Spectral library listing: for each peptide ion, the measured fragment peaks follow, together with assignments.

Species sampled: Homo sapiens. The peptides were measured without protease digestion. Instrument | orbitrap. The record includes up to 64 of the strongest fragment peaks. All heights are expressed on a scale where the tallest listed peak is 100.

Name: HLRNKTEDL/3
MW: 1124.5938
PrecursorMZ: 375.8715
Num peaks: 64
120.0811 17
129.1025 100
132.1022 68 y1
136.0759 75
141.1027 10
147.0657 15
150.0587 10
165.0553 19
182.0815 16
199.1815 16
201.1242 15
203.1032 9
223.1558 42 a2
241.4863 9
244.2142 16
245.0772 10
247.1301 13 y2
251.1510 23 b2
253.0938 10
261.1515 18 b4²⁺
269.6655 13
279.1349 24
293.1723 10
307.1889 10
313.1977 19
333.0709 15
333.1566 13
340.7203 11
359.1825 10
366.1783 10
410.2332 10
415.2284 12
438.2349 10 y7²⁺
461.7646 11
471.7717 9
488.7545 14 b8-H2O²⁺
506.7639 10
512.3324 17 int(LRNK)
521.2944 17 b4
535.3108 9
538.3210 12
595.3677 9
649.3890 82 b5
687.4055 16
688.3995 45
697.3911 18
705.4167 17
714.4292 79
722.4468 29
724.4586 29
732.4274 57 b6-H2O
742.4221 12
744.3657 23
767.4604 16
833.4705 27
835.4584 10
851.4844 41 a7
857.4489 65 y7-H2O
861.4695 21 b7-H2O
879.4807 50 b7
922.5262 50
994.5095 53 b8
1062.5825 32
1079.5981 22
Reliability: 99%

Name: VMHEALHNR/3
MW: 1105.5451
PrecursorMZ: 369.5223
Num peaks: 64
120.0812 100
129.1026 45
136.0761 8
149.0454 3
155.1184 9
158.0928 2 y1-NH3
175.1195 25 y1
203.1217 4 a2
209.1041 2
213.6148 3 y3²⁺
219.1498 19
223.1084 10
226.1192 2
230.0777 2
230.1503 2
239.1149 3
244.1291 2
267.1096 4
269.1078 4
286.1888 2
289.1628 4 y2
299.0628 4
303.2147 7
320.1367 2
327.0791 3
331.1156 3
333.1042 4
338.1466 2
341.1467 3
358.1725 2
360.2365 3
364.2031 3
372.7160 7
387.2346 3
398.1504 2
404.2629 26
409.1957 2 y3-NH3
420.7444 2
426.2215 4 y3
429.2576 10
440.2176 2
490.2687 2
501.1985 2
503.3327 7
513.3142 2
529.3472 3
539.3066 2 y4
600.3420 2
600.3892 2
604.3101 4
610.3434 14 y5
617.3745 22
714.3928 2
715.3760 10
721.3737 3 y6-H2O
727.3953 2
732.4017 64
737.4412 7
739.3858 16 y6
843.4800 17
860.4968 36
876.4464 16 y7
941.5562 2
959.5630 7
Reliability: 99%

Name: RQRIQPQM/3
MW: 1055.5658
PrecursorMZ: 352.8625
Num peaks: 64
120.0811 100
129.0664 4
129.1026 22
133.0323 5
136.0760 93
140.1438 4
150.0587 9 y1
171.1131 9
175.1194 19
192.1023 7
197.1291 7
199.1084 4
202.0872 5
213.0879 4
221.1261 12
226.1190 4
237.1239 5
247.1087 21
263.6830 7
272.1366 5
277.1882 4
283.1445 4
286.6624 3
289.1620 7
291.1582 4
308.1830 24
308.6845 25
323.6856 6
335.1104 7
335.1448 6
358.1438 4 y3-NH3
382.2191 6
397.2193 4
417.2578 21
424.2425 4 b3-NH3
441.2738 18 b3
461.2851 11
514.2733 6
517.2964 5
518.3055 48
528.2913 4
537.3281 5 b4-NH3
554.3538 16 b4
571.3787 13
572.2936 7
589.3416 4
615.3586 11
616.3614 18
629.3381 5
637.3929 11
646.3641 29
654.4164 57 a5
665.3861 22 b5-NH3
670.3636 3
682.4116 72 b5
779.4632 11 b6
793.4323 3
796.4910 58
814.4890 4
862.4993 6
879.5287 31 a7
907.5251 12 b7
916.5136 7
933.5385 37
Reliability: 98%

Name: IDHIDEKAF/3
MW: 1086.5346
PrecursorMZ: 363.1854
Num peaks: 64
120.0811 57 immonium F
123.0808 9
129.1026 100
136.0760 22
166.0867 31 y1
173.0931 6
175.1197 18
183.1131 25 y3²⁺
195.0770 6
197.1286 8
201.0889 6
201.1236 8 a2
215.1399 5
225.0990 16
229.1195 6 b2
235.0831 8
236.0672 14
237.1239 9 y2
240.1349 17 b4²⁺
249.1124 7
253.0939 74
257.1178 5
260.1974 10
275.1278 13
277.1436 7
285.1135 7
299.1288 7
299.1647 5
303.1229 15
305.1007 8
309.1557 7
317.1383 10
326.1843 8
327.1223 8
327.1603 6
331.1159 7
345.0963 9
345.1320 24
345.1668 10
357.1902 9
366.1782 26 b3
426.2009 5
430.2205 4 y7²⁺
444.2095 7 int(DEKA)
458.2369 6
481.2043 17 int(DHID)
486.2307 17
514.2995 8
528.3257 6
539.2845 6
557.2928 11
568.2552 4
582.2535 4
586.2657 5
610.2471 13
641.4097 9
658.4370 16
715.3649 5
722.3740 4 y6
738.3467 4
787.4781 16
791.3710 13
809.3802 8
858.5165 59
Reliability: 99%